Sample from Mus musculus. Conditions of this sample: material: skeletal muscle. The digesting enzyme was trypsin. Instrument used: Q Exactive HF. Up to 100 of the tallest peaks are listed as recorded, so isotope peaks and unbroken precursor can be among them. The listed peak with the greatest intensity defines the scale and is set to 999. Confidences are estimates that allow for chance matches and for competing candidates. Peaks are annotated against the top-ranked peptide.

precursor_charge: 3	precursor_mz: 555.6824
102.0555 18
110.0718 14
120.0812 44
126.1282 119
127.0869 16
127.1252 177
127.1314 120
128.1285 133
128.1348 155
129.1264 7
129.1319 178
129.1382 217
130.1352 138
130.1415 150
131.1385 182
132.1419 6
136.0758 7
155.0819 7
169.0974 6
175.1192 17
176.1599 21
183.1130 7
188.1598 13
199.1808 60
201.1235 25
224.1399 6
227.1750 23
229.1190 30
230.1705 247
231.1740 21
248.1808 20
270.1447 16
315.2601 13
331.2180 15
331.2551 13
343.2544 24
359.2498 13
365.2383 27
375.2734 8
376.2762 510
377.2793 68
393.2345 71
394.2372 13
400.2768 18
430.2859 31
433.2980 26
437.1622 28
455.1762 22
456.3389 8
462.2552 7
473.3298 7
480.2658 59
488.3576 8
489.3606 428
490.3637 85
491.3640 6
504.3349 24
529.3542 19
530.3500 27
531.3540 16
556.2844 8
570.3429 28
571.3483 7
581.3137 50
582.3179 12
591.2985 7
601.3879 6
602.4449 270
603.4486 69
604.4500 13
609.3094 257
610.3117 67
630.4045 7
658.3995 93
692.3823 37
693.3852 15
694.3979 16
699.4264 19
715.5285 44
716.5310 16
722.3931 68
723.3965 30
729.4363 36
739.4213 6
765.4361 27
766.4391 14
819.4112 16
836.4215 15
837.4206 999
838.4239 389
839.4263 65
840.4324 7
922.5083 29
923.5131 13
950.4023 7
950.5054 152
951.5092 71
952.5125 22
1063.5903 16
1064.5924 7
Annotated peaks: y1 (376.2762), y2 (489.3606), y3 (602.4449), y4 (715.5285), b1 (393.2345), b2 (480.2658), b3 (609.3094), b4 (722.3931), b5 (837.4206), b6 (950.5054), b7 (1063.5903), y1-NH3 (359.2498), b2-H2O (462.2552), b3-H2O (591.2985), b5-H2O (819.4112), a1 (365.2383), a3 (581.3137), a4 (694.3979), a6 (922.5083), int. II-CO (199.1808), int. ID-CO (201.1235), int. II (227.1750), int. ID (229.1190), imm(E) (102.0555), imm(Y) (136.0758), cleaved tag (230.1705), reporter ion (126.1282), reporter ion (127.1252), reporter ion (127.1314), reporter ion (128.1285), reporter ion (128.1348), reporter ion (129.1264), reporter ion (129.1319), reporter ion (129.1382), reporter ion (130.1352), reporter ion (130.1415), reporter ion (131.1385), reporter ion 13C (132.1419), cleaved tag 13C (231.1740), y1 13C (377.2793), b1 13C (394.2372), y2 13C (490.3637), y2 13C2 (491.3640), a3 13C (582.3179), y3 13C (603.4486), y3 13C2 (604.4500), b3 13C (610.3117), y4 13C (716.5310), b4 13C (723.3965), b5 13C (838.4239), b5 13C2 (839.4263), b5 13C3 (840.4324), a6 13C (923.5131), b6 13C (951.5092), b6 13C2 (952.5125), b7 13C (1064.5924)
Shortlist:
* (tmt)-YSEIDIILLK(tmt) 0.99
Chemical formula: C73[13C]8H135N13[15N]2O21
Theoretical neutral mass: 1664.0166 Da
Error: +5.3 ppm
Matched intensity: 88%
Backbone bonds with an ion: 9 of 9
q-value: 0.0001
From protein: Transportin-2 (Tnpo2, Q99LG2)
Location: 308-317
Organism: Mus musculus